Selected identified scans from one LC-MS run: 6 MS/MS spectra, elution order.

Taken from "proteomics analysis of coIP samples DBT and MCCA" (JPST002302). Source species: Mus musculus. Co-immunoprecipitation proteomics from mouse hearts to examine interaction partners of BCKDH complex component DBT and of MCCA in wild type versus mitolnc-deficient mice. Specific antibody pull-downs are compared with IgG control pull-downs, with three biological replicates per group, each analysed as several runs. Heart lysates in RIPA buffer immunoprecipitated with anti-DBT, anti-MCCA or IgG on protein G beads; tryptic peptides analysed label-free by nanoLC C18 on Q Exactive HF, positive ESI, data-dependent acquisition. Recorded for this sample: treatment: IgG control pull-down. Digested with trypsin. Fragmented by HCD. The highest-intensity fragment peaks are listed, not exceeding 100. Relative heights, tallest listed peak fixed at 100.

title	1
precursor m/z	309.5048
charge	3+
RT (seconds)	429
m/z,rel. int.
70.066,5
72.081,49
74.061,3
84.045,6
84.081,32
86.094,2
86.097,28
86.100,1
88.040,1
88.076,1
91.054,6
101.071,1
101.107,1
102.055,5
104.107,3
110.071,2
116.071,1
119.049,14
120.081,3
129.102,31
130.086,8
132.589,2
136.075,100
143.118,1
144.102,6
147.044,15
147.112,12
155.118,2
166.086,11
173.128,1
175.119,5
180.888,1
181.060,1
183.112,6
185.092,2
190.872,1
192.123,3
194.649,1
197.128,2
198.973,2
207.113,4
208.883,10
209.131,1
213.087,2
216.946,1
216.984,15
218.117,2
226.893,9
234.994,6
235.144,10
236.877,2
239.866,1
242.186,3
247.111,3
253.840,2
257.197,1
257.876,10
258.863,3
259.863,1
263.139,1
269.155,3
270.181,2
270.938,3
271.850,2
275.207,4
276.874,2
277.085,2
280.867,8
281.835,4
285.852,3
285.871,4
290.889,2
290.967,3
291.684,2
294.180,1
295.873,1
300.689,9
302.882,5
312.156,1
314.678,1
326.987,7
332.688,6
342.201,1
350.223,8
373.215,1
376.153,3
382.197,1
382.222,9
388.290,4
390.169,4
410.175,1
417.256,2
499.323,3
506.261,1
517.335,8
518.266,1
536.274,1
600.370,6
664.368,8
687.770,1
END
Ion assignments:
147.112 → y1+ +K
74.061 → y1++
275.207 → y2+ +K
388.290 → y3+ +L
194.649 → y3++
517.335 → y4+ +E
664.368 → y5+ +M(ox)
332.688 → y5++
382.222 → y6++ +V
263.139 → b2+ +YV
410.175 → b3+ +M(ox)
129.102 → y1-H2O+
130.086 → y1-NH3+
257.197 → y2-H2O+
499.323 → y4-H2O+
600.370 → y5-CH4SO+
300.689 → y5-CH4SO++
350.223 → y6-CH4SO++
373.215 → y6-H2O++
235.144 → a2+
242.186 → internal LK
247.111 → internal VM(ox)
277.085 → internal M(ox)E
376.153 → internal VM(ox)E
390.169 → internal M(ox)EL
518.266 → internal M(ox)ELK
72.081 → immonium V
84.045 → immonium E-H2O
84.081 → immonium K-NH3
86.097 → immonium L/I
101.107 → immonium K
102.055 → immonium E
136.075 → immonium Y
Match: YVM(ox)ELKK (prob. 0.99)
Elemental formula: C42H71N9O12S
Intensity explained: 62%
Organism: Mus musculus
Stretches of unproven order: none

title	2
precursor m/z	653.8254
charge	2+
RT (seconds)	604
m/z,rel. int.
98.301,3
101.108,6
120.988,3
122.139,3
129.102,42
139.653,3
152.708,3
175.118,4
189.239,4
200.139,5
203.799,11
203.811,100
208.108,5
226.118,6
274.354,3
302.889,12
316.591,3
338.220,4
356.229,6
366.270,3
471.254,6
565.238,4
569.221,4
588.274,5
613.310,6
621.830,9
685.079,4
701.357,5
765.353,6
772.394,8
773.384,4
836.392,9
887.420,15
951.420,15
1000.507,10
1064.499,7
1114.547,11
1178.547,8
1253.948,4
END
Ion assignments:
175.118 → y1+ +R
565.238 → y5+
765.353 → y7+ +LS
836.392 → y8+ +A
951.420 → y9+ +D
1064.499 → y10+ +I
1178.547 → y11+ +N
356.229 → b3+ +KNI
471.254 → b4+ +D
588.274 → y6-CH4SO+
701.357 → y7-CH4SO+
772.394 → y8-CH4SO+
887.420 → y9-CH4SO+
1000.507 → y10-CH4SO+
1114.547 → y11-CH4SO+
226.118 → b2-NH3+
338.220 → b3-H2O+
101.108 → a1+
Match: KNIDALSGM(ox)EGR (prob. 0.99)
Elemental formula: C52H91N17O20S
Intensity explained: 37%
Organism: Mus musculus
Stretches of unproven order: L6-S7, G8-G11

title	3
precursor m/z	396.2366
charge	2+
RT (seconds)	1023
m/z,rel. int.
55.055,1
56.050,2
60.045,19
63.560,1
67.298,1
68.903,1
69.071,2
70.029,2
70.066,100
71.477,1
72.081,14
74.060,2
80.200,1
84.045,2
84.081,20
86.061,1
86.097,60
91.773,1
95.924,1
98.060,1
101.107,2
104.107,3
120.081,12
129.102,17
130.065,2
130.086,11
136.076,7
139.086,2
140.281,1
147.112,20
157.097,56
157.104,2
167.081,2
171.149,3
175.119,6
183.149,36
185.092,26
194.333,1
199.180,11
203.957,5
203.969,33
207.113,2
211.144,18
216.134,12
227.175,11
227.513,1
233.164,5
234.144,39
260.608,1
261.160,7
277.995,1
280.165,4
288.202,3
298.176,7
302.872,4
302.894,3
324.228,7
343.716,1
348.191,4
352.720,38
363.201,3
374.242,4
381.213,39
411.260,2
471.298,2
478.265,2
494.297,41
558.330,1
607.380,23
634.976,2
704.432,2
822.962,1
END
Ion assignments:
147.112 → y1+ +K
234.144 → y2+ +S
381.213 → y3+ +F
494.297 → y4+ +I
607.380 → y5+ +I
704.432 → y6+ +P
352.720 → y6++
185.092 → b2+ +SP
298.176 → b3+ +I
411.260 → b4+ +I
558.330 → b5+ +F
129.102 → y1-H2O+
130.086 → y1-NH3+
216.134 → y2-H2O+
363.201 → y3-H2O+
343.716 → y6-H2O++
167.081 → b2-H2O+
280.165 → b3-H2O+
60.045 → a1+
157.097 → a2+
183.149 → internal PI-CO
199.180 → internal II-CO
211.144 → internal PI
227.175 → internal II
233.164 → internal IF-CO
261.160 → internal IF
324.228 → internal PII
348.191 → internal IFS
374.242 → internal IIF
471.298 → internal PIIF
70.066 → immonium P
84.081 → immonium K-NH3
86.097 → immonium L/I
101.107 → immonium K
120.081 → immonium F
Match: SPIIFSK (prob. 0.99)
Elemental formula: C38H62N8O10
Intensity explained: 84%
Organism: Mus musculus
Stretches of unproven order: none

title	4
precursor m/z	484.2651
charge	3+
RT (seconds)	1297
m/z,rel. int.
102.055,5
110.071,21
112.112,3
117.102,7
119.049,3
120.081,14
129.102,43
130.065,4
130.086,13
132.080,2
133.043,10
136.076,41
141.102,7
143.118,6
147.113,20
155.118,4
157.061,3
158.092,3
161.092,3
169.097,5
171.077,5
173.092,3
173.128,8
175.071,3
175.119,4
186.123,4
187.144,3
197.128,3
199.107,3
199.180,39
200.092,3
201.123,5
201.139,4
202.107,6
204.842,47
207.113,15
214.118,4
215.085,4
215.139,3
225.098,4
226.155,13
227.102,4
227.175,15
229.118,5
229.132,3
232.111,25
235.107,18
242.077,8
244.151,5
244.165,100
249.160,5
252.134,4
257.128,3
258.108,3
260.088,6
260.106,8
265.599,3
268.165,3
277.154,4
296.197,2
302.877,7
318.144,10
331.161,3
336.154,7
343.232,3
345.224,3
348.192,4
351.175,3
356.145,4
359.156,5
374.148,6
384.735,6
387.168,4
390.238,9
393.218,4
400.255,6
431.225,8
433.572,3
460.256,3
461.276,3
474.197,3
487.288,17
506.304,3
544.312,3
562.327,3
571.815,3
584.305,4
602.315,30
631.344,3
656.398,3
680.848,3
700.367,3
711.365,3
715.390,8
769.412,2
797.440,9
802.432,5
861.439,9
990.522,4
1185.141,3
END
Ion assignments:
147.113 → y1+ +K
244.165 → y2+ +P
343.232 → y3+ +V
400.255 → y4+ +G
487.288 → y5+ +S
244.151 → y5++
602.315 → y6+ +D
715.390 → y7+ +L
802.432 → y8+ +S
227.175 → b2+ +LI
390.238 → b3+ +Y
461.276 → b4+ +A
562.327 → b5+ +T
129.102 → y1-H2O+
130.086 → y1-NH3+
226.155 → y2-H2O+
584.305 → y6-H2O+
544.312 → b5-H2O+
631.344 → b6-H2O+
199.180 → a2+
242.077 → internal DSG-H2O
260.088 → internal DSG
318.144 → internal YAT-H2O
336.154 → internal YAT
348.192 → internal IYA
359.156 → internal DSGV
136.076 → immonium Y
Match: LIYATSSLDSGVPK (prob. 0.99)
Elemental formula: C65H107N15O22
Intensity explained: 50%
Stretches of unproven order: none

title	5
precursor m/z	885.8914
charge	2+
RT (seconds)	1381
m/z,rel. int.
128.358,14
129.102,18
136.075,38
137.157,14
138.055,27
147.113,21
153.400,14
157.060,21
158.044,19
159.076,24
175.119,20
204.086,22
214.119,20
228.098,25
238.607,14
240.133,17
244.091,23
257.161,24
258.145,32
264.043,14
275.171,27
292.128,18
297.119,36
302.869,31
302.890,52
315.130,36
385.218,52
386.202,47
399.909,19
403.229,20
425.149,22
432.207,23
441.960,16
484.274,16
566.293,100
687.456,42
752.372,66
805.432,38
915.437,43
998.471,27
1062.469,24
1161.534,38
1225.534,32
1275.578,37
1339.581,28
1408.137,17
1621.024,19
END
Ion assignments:
147.113 → y1+ +K
275.171 → y2+ +Q
403.229 → y3+ +Q
566.293 → y4+ +Y
752.372 → y5+ +W
915.437 → y6+ +Y
1062.469 → y7+ +M(ox)
1225.534 → y8+ +Y
1339.581 → y9+ +N
159.076 → b2+ +AS
432.207 → b5+ +SSV
129.102 → y1-H2O+
257.161 → y2-H2O+
258.145 → y2-NH3+
385.218 → y3-H2O+
386.202 → y3-NH3+
998.471 → y7-CH4SO+
1161.534 → y8-CH4SO+
1275.578 → y9-CH4SO+
228.098 → b3-H2O+
315.130 → b4-H2O+
214.119 → internal VN
292.128 → internal YQ
425.149 → internal NYM(ox)
136.075 → immonium Y
Match: ASSSVNYM(ox)YWYQQK (prob. 0.99)
Elemental formula: C80H111N19O25S
Intensity explained: 63%
Organism: Mus musculus
Stretches of unproven order: A1-S2, S3-V5

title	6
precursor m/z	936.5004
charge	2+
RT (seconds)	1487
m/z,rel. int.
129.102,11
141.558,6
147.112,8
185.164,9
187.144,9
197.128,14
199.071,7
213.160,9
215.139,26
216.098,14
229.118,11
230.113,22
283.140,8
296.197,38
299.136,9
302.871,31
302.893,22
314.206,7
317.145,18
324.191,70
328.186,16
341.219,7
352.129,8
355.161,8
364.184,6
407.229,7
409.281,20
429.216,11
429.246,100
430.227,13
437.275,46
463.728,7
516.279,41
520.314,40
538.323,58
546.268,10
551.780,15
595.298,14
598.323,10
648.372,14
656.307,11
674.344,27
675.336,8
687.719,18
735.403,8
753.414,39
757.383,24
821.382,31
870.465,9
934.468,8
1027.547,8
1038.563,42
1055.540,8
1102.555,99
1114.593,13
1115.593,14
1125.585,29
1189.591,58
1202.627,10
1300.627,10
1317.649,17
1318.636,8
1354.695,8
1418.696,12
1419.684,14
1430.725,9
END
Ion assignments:
147.112 → y1+ +K
429.246 → y4+ +PGQ
516.279 → y5+ +S
674.344 → y7+ +SA
821.382 → y8+ +M(ox)
934.468 → y9+ +I
1102.555 → y11+ +PA
551.780 → y11++
1189.591 → y12+ +S
595.298 → y12++
1317.649 → y13+ +Q
1418.696 → y14+ +T
341.219 → b3+ +QIV
129.102 → y1-H2O+
870.465 → y9-CH4SO+
1038.563 → y11-CH4SO+
1125.585 → y12-CH4SO+
1300.627 → y13-NH3+
1354.695 → y14-CH4SO+
757.383 → y15-H2O++
324.191 → b3-NH3+
437.275 → b4-NH3+
538.323 → b5-NH3+
753.414 → b7-NH3+
185.164 → internal IV-CO
187.144 → internal LT-CO
197.128 → internal LT-H2O
213.160 → internal IV
215.139 → internal LT
216.098 → internal QS
230.113 → internal TQ
283.140 → internal PGQ
296.197 → internal VLT-H2O
299.136 → internal TQS-H2O
314.206 → internal VLT
317.145 → internal TQS
429.216 → internal PAIM(ox)
430.227 → internal LTQS
Match: QIVLTQSPAIM(ox)SASPGQK (prob. 0.99)
Elemental formula: C80H138N22O27S
Intensity explained: 74%
Stretches of unproven order: Q1-V3, P8-A9, S12-A13, P15-Q17